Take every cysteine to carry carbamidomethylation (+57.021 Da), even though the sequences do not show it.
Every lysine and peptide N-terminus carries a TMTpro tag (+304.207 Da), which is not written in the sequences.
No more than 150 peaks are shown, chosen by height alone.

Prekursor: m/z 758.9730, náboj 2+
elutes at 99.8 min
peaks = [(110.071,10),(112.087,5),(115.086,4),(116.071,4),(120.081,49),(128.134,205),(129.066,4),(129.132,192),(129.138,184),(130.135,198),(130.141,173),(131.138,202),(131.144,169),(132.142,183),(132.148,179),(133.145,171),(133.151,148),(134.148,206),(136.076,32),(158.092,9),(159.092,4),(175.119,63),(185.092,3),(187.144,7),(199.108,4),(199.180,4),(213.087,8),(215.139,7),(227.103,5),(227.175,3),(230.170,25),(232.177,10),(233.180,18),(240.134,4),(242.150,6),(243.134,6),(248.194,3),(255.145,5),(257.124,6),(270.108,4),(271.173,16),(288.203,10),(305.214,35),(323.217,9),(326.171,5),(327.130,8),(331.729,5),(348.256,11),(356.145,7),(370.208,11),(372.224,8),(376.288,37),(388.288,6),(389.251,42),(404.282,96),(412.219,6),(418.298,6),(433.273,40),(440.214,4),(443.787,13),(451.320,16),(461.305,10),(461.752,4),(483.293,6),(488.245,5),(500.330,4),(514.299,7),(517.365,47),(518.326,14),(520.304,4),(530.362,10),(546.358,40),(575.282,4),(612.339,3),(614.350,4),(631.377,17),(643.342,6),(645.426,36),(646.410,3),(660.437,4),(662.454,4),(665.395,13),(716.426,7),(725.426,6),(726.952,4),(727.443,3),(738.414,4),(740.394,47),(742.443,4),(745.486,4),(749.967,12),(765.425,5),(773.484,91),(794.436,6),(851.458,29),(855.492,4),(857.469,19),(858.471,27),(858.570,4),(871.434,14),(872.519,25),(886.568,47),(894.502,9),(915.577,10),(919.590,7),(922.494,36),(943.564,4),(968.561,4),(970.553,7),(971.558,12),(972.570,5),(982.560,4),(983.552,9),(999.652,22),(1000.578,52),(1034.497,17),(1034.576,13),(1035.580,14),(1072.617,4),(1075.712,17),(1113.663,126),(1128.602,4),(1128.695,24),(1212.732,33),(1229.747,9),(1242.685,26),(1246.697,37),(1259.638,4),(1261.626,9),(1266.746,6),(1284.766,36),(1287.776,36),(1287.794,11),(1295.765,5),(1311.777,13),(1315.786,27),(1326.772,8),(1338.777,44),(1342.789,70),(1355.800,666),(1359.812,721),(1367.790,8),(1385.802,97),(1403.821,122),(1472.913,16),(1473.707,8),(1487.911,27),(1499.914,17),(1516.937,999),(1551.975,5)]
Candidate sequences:
* VIQQILETLR	99%
Modified residues: only the fixed ones
Calculated mass: 1515.9309 Da
Precursor error: +0.3 ppm
Share of listed intensity explained: 58%
Backbone bonds with an ion: 9 of 9
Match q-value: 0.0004
Protein match: Myosin phosphatase Rho interacting protein (Mprip, A0A0G2JUR5)
Species: Rattus norvegicus
Measured neutral mass: 1515.931 Da
Annotated peaks: 112.087 imm(R-NH3), 128.134 tag reporter, 129.132 tag reporter, 129.138 tag reporter, 130.135 tag reporter, 130.141 tag reporter, 131.138 tag reporter, 131.144 tag reporter, 132.142 tag reporter, 132.148 tag reporter, 133.145 tag reporter, 133.151 tag reporter, 134.148 tag reporter, 158.092 y1-NH3+, 175.119 y1+, 271.173 y2-NH3+, 288.203 y2+, 305.214 tag ion, 372.224 y3-NH3+, 376.288 a1+, 389.251 y3+, 404.282 b1+, 517.365 b2+, 614.350 y5-NH3+, 631.377 y5+, 645.426 b3+, 745.486 a4+, 749.967 prec-H2O++, 773.484 b4+, 855.492 y7-NH3+, 858.570 a5+, 872.519 y7+, 886.568 b5+, 982.560 y8-H2O+, 983.552 y8-NH3+, 999.652 b6+, 1000.578 y8+, 1113.663 y9+, 1128.695 b7+, 1229.747 b8+, 1516.937 prec+

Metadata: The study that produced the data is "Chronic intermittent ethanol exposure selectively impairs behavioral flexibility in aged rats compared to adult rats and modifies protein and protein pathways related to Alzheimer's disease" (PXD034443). Source organism: Rattus norvegicus. The sample: material: hippocampus; time: aged (70 weeks old at start); tmt mix: ethanol gavage and water gavage rats; fraction: 2. The protease used was trypsin. Mass spectrometer: Q Exactive HF.